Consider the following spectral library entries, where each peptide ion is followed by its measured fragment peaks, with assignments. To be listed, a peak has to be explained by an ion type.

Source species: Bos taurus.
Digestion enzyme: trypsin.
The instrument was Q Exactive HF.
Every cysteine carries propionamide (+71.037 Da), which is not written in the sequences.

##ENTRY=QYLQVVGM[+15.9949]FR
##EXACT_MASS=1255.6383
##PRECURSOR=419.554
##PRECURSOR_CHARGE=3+
m/e        Abund %    ion
================================
101.071    29.6       a1
120.081    60.1       F immonium
136.076    17.2       Y immonium
175.119    35.0       y1
242.150    12.6       internal LQ
274.115    11.0       b2-H2O
292.129    18.8       b2
322.189    13.6       y2
388.187    14.2       b3-NH3
405.213    49.0       b3
462.244    100.0      y4-CH4SO
515.260    32.2       b4-H2O
526.241    90.1       y4
533.273    19.8       b4
561.314    50.7       y5-CH4SO
625.316    32.9       y5
END
How sure: secure

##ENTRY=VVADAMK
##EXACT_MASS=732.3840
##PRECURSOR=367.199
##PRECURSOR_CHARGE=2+
m/e        Abund %    ion
================================
72.081     100.0      V immonium
84.081     18.3       K-NH3 immonium
88.039     4.2        D immonium
129.102    19.4       y1-H2O
130.086    7.6        y1-NH3
147.113    17.6       y1
171.149    45.1       a2
199.144    14.0       b2
258.109    6.2        internal ADA
278.153    6.3        y2
349.190    8.9        y3
535.253    35.0       y5
634.317    8.7        y6
END
How sure: secure

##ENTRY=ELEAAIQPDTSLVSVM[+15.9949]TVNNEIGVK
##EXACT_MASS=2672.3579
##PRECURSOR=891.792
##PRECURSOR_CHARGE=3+
m/e        Abund %    ion
================================
201.086    26.1       internal EA
215.139    23.8       a2
243.133    24.4       b2
272.123    18.4       internal EAA
303.202    45.7       y3
314.135    18.9       internal PDT
354.167    23.0       b3-H2O
401.167    15.8       internal PDTS
425.200    41.9       b4-H2O
486.252    18.8       a5
496.238    58.9       b5-H2O
514.247    100.0      b5
545.334    18.9       y5
613.319    32.0       internal PDTSLV
627.329    47.3       b6
755.389    29.9       b7
773.416    85.5       y7
872.484    49.5       y8
959.993    22.5       y18(2+)
973.524    63.4       y9
1056.557   32.3       y10-CH4SO
1120.557   57.7       y10
1242.668   30.5       y12-CH4SO
1306.654   49.2       y12
1341.731   16.6       y13-CH4SO
1405.743   27.6       y13
END
How sure: secure

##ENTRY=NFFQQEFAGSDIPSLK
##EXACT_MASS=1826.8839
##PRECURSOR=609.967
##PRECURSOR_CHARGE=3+
m/e        Abund %    ion
================================
129.102    28.4       y1-H2O
147.113    23.0       y1
234.124    29.8       a2
262.120    20.7       b2
270.181    54.1       y5-H2O(2+)
276.132    16.6       internal FAG
409.185    25.2       b3
444.280    100.0      y4
557.364    32.4       y5
794.347    33.1       b6
816.443    51.9       y8
887.479    18.5       y9
END
How sure: secure

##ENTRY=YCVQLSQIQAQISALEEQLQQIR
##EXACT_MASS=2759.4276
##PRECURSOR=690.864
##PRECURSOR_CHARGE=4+
m/e        Abund %    ion
================================
200.103    29.5       internal QA
201.123    22.6       internal LS
216.098    15.1       internal SQ
228.134    17.8       internal VQ
242.151    28.7       internal QL
288.203    28.3       y2
338.118    30.4       b2
416.259    48.8       y3
544.320    100.0      y4
565.245    35.0       b4
657.406    65.1       y5
678.330    38.2       b5
785.459    50.0       y6
869.460    15.6       y15-NH3(2+)
893.418    34.6       b7
897.475    21.6       y7-NH3
914.498    47.8       y7
1006.501   20.7       b8
1043.549   54.1       y8
1156.632   18.7       y9
1227.667   13.7       y10
1314.693   34.4       y11
1427.782   16.3       y12
END
How sure: secure